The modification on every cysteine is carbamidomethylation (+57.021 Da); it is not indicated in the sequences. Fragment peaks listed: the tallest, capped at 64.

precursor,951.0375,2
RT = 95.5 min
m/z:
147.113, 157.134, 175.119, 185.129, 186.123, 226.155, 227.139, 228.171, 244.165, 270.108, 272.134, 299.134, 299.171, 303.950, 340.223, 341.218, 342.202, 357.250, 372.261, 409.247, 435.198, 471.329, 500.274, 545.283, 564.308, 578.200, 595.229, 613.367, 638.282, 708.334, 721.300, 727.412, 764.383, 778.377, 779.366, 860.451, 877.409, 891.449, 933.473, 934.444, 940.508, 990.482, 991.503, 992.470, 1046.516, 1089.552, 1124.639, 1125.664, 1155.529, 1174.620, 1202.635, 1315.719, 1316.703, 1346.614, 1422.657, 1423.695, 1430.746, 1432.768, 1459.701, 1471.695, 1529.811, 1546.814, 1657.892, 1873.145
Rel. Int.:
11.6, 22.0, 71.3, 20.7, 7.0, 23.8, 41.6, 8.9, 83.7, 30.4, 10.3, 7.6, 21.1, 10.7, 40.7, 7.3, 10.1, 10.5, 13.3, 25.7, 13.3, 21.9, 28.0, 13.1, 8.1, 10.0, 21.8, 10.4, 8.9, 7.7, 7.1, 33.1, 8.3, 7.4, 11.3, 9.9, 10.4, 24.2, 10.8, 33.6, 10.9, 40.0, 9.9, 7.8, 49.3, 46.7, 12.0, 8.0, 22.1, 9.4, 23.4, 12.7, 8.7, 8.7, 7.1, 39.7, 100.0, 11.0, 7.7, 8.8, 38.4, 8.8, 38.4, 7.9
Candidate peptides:
1) RYCPNSVLVIIDVKPK, very strong
Modified residues: only the fixed ones; Precursor error: +0.0 ppm; Bonds covered: 8 of 15; Source protein: 26S proteasome non-ATPase regulatory subunit 7 (PSMD7, P51665); Position in protein: 114-129; Protein's organism: Homo sapiens; Order taken from the database: R1-L8
Peak labels: 1430.746 = b12 | 244.165 = y2 | 1089.552 = b9 | 227.139 = y2-17 | 990.482 = b8 | 1529.811 = b13 | 226.155 = y2-18 | 1202.635 = b10 | 471.329 = y4 | 372.261 = y3 | 545.283 = b9(2+) | 1315.719 = b11 | 147.113 = y1 | 342.202 = IID internal | 299.134 = PNS internal

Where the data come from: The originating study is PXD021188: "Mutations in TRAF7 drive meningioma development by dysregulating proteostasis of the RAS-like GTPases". organism=Homo sapiens. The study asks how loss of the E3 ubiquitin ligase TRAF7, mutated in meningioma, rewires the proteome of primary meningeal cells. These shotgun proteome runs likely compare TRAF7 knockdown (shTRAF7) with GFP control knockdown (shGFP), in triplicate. Sample conditions: material: primary meningeal cells; extract: tryptic digest, total proteome. The digestion used trypsin. Tandem mass spectra were obtained on Q Exactive HF.